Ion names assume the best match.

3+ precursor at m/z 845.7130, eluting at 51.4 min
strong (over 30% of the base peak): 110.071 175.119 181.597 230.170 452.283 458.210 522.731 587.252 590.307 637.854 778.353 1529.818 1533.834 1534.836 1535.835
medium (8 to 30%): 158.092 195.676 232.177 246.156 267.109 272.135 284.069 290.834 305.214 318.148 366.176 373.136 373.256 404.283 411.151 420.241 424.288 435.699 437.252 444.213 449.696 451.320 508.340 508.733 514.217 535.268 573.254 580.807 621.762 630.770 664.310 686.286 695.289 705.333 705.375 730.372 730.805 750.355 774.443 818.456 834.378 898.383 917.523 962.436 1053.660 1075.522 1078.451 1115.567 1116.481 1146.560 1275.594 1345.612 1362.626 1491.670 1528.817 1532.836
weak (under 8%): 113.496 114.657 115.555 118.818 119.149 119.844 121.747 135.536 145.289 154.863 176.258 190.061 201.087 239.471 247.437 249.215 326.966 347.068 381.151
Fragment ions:
- y(1), 175.119
- y(5), 590.307
- y(6), 705.333
- y(7), 834.378
- y(8), 962.436
- y(9), 1075.522
- y(10), 1146.560
- y(11), 1275.594
- y(12), 1362.626
- y(13), 1491.670
- b(1), 420.241
- b(2), 535.268
- b(3), 664.310
- b(4), 778.353
- b(5)(2+), 458.210
- b(6)(2+), 522.731
- b(7)(2+), 587.252
- b(8)(2+), 630.770
- b(9)(2+), 695.289
- b(10)(2+), 730.805
- y(1)-NH3, 158.092
- y(2)-NH3, 272.135
- y(12)-NH3, 1345.612
- b(5)-NH3, 898.383
- b(5)-NH3(2+), 449.696
- b(6)-NH3(2+), 514.217
- b(8)-H2O(2+), 621.762
- b(9)-H2O(2+), 686.286
- a(4), 750.355
- EA internal, 201.087
- HE internal, 267.109
- QED internal, 373.136
- ENH internal, 381.151
- Imm-H, 110.071
- whole tag, 305.214
Sequence: (tmtpro)-DDENHEESEALQEDMLGNR
Conf.: firm, 99%
Chemical formula: C95[13C]7H160N28[15N]2O43S
Theoretical neutral mass: 2534.1152 Da
Mass error: +0.8 ppm
Backbone bonds with an ion: 15 of 18
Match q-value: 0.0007
Protein: Cell division cycle and apoptosis regulator protein 1 (Ccar1, Q8CH18)
Residues: 981-999
Precursor neutral mass: 2534.117 Da

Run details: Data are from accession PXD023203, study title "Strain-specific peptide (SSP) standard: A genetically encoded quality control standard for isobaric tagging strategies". Sample from Mus musculus. Sample details: material: liver; mixed channels: liver from 8 mouse strains (129S1/SvImJ, A/J, C57BL/6J, CAST/EiJ, NOD/ShiLtJ, NZO/HlLtJ, PWK/PhJ, WSB/EiJ). Protein digestion was performed with trypsin. Tandem mass spectra were obtained on Orbitrap Eclipse by means of HCD fragmentation.